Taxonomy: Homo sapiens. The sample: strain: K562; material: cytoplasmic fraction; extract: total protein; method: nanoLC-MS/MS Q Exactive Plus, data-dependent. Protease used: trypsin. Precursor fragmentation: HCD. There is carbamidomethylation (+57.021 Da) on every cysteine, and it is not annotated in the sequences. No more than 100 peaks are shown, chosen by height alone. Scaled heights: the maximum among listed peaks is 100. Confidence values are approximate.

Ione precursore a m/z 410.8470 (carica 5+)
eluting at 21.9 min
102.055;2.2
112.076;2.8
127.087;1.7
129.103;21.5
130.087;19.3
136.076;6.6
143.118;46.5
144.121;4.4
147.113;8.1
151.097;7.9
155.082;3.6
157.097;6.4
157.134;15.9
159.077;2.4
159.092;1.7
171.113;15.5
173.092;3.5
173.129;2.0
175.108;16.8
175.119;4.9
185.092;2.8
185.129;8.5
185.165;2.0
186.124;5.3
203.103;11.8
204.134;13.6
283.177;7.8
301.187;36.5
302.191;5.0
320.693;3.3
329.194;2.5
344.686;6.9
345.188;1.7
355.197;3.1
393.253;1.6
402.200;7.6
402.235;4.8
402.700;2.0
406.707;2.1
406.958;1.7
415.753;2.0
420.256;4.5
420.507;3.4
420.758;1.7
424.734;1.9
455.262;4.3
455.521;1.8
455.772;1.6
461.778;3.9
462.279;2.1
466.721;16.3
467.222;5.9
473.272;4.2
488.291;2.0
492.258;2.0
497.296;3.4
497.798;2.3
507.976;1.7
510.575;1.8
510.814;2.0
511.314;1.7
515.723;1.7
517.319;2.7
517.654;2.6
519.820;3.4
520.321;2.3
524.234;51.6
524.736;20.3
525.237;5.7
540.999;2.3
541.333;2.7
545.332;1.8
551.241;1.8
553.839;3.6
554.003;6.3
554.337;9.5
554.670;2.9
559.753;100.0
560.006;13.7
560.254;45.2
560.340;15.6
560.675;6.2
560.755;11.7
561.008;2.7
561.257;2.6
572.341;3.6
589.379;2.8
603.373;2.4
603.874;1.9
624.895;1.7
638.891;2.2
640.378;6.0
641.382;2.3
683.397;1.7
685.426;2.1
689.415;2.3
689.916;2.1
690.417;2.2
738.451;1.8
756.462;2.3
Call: AVTTPGKKGATPGKALVATPGK, probability 99%
PTMs: none | Precursor mass error: +1.9 ppm | Organism: Homo sapiens | Observed mass: 2049.199 Da
Peak identities: 147.113: y1, 204.134: y2, 301.187: y3, 151.097: y3^2, 402.235: y4, 473.272: y5, 572.341: y6, 685.426: y7, 756.462: y8, 519.820: y11^2, 560.006: y18^3, 171.113: b2, 683.397: b15^2, 129.103: y1-H2O, 130.087: y1-NH3, 186.124: y2-H2O, 283.177: y3-H2O, 455.262: y5-H2O, 738.451: y8-H2O, 510.814: y11-H2O^2, 689.415: y15-H2O^2, 355.197: b4-H2O, 143.118: a2, 144.121: a2 M+1, 302.191: y3 M+1, 511.314: y11-H2O^2 M+1, 520.321: y11^2 M+1, 560.340: y18^3 M+1, 560.675: y18^3 M+2, 561.008: y18^3 M+3, 689.916: y15-H2O^2 M+1, 690.417: y15-H2O^2 M+2